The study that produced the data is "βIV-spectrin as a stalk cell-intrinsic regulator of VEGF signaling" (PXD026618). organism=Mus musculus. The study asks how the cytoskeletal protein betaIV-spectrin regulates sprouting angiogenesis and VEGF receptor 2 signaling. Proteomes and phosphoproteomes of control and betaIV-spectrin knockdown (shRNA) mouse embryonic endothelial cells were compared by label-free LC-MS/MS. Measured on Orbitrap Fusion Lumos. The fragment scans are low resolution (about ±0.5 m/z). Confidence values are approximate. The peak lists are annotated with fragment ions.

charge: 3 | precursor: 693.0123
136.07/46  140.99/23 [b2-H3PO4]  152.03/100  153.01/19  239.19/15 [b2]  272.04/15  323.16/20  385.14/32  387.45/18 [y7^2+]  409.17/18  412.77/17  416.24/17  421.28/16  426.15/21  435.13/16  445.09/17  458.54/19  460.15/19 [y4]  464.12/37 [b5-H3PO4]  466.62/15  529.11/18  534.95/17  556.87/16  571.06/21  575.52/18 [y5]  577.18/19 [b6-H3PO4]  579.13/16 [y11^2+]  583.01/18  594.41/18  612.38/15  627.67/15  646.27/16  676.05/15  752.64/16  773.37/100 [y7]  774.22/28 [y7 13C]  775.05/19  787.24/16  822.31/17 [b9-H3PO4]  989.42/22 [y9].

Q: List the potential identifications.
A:
  AS[Phospho]PLLLSSAPATDPTDAITR (confidence 95%)

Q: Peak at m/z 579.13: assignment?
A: The m/z 579.13 peak is y11^2+, meaning the last 11 residues (PATDPTDAITR), charge 2+.